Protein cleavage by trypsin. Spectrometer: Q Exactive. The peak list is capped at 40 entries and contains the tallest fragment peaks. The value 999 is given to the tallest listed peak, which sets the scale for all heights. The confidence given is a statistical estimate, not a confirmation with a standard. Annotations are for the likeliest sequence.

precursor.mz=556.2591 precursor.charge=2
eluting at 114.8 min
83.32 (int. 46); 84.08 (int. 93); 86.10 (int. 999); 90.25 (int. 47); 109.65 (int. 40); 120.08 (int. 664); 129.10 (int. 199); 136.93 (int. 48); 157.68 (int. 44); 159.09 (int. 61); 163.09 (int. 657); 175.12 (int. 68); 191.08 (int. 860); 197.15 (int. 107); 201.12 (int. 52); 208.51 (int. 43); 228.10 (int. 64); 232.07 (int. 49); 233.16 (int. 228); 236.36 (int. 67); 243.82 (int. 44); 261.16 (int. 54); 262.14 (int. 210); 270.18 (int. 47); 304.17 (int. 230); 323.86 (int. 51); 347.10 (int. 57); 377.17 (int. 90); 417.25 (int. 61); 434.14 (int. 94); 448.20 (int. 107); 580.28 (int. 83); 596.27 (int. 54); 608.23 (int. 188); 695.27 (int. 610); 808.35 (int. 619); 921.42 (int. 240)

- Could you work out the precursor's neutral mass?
  (m/z − 1.00728) × 2 = 1110.504 Da.

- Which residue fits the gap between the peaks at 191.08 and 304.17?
  They sit 113.09 apart, and that matches leucine or isoleucine (L/I) (residue mass 113.08).

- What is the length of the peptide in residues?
  9 residues long.

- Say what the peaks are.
  * 84.08 = K-NH3 immonium
* 86.10 = L/I immonium
* 120.08 = F immonium
* 129.10 = y1-H2O
* 163.09 = a1
* 191.08 = b1
* 201.12 = int. LS
* 232.07 = int. C[Carbamidomethyl]A
* 262.14 = y2
* 304.17 = b2
* 347.10 = int. C[Carbamidomethyl]AD
* 377.17 = y3
* 417.25 = b3
* 434.14 = int. SC[Carbamidomethyl]AD
* 448.20 = y4
* 608.23 = y5
* 695.27 = y6
* 808.35 = y7

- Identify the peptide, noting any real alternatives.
  1. [Carbamyl]-FILSC[Carbamidomethyl]ADDK - 0.90

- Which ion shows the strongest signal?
  m/z 86.10 is labelled L/I immonium, which refers to the immonium ion of leucine or isoleucine.